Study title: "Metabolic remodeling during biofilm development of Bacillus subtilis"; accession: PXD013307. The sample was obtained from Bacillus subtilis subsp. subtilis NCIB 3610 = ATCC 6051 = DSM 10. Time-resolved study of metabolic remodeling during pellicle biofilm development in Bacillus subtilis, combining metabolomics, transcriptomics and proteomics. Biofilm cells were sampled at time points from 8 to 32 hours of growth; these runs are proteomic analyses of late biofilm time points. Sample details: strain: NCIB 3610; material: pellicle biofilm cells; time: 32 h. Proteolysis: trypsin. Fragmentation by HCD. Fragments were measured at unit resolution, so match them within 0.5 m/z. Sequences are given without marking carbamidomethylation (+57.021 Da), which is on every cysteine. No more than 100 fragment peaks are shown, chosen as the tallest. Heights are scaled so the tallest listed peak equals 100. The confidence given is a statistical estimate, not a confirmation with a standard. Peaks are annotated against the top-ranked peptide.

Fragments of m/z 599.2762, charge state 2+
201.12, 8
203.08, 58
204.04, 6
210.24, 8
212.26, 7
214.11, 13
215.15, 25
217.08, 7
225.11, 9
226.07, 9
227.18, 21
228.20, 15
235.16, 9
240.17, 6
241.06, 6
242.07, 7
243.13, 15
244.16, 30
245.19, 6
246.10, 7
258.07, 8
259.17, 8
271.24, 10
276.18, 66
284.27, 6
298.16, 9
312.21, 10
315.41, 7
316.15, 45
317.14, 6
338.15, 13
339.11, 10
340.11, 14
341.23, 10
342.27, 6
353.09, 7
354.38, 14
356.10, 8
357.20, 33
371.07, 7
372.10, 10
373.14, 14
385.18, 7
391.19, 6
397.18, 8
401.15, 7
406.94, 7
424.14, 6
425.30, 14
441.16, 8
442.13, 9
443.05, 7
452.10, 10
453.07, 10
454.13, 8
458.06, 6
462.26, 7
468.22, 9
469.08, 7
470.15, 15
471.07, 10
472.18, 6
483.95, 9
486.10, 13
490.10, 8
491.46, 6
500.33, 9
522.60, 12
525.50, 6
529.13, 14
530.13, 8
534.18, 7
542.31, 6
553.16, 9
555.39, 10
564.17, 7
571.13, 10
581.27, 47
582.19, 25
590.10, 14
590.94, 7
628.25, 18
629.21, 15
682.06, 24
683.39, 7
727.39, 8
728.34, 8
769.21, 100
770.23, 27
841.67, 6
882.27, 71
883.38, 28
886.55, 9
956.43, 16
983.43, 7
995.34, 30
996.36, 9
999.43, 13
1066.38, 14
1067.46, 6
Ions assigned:
276.18 → y2
391.19 → y3
682.06 → y5
769.21 → y6
385.18 → y6 2+
882.27 → y7
995.34 → y8
1066.38 → y9
203.08 → b2
316.15 → b3
258.07 → y2-H2O
373.14 → y3-H2O
298.16 → b3-H2O
401.15 → a4
590.10 → precursor-H2O 2+
770.23 → y6 isotope
883.38 → y7 isotope
996.36 → y8 isotope
1067.46 → y9 isotope
Top hit: MAILSCMDTR 99%
Mods: only the fixed ones | Chemical formula: C47H84N14O16S3 | Precursor error: +2.2 ppm | Intensity explained: 39% | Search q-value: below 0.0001 | Protein match: Putative carbonic anhydrase YtiB (ytiB, O34872) | Position in protein: 33-42 | Species: Bacillus subtilis | Precursor neutral mass: 1196.538 Da | Order not shown by the fragments: C6-M7, T9-R10